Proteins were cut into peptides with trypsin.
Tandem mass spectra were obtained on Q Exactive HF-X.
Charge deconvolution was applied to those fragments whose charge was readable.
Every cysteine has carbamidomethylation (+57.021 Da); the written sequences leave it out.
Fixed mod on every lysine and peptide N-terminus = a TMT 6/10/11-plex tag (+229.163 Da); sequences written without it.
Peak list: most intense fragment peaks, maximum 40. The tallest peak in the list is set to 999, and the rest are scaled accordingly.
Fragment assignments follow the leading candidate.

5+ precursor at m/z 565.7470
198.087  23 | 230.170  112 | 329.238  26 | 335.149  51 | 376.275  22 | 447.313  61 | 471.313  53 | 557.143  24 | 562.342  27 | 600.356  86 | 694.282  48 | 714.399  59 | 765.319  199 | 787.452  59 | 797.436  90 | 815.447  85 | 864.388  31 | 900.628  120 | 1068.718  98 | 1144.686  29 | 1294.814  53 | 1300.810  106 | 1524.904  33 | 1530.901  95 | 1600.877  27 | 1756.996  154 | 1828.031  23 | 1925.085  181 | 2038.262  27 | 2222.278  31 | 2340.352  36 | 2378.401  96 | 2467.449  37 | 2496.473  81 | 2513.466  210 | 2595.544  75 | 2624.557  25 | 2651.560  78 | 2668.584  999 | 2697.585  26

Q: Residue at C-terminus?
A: That is lysine (K).

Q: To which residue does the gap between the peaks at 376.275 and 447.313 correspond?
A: Gap of 71.038 observed, consistent with residue mass 71.037 for alanine (A).

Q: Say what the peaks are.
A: 376.275 is y1 | 447.313 is y2 | 562.342 is y3 | 787.452 is y5 | 1300.810 is y7 | 1530.901 is y9 | 1756.996 is y11 | 1828.031 is y12 | 1925.085 is y13 | 2496.473 is y16 | 329.238 is b1 | 900.628 is b4 | 1068.718 is b6 | 1294.814 is b8 | 1524.904 is b10 | 2038.262 is b12 | 2378.401 is b15 | 230.170 is whole tag

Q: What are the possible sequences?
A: VTIKPAPETEKRPQDAK
P(correct): 99%
Alternatives: nothing close

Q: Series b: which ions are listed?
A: b1, b4, b6, b8, b10, b12 and b15.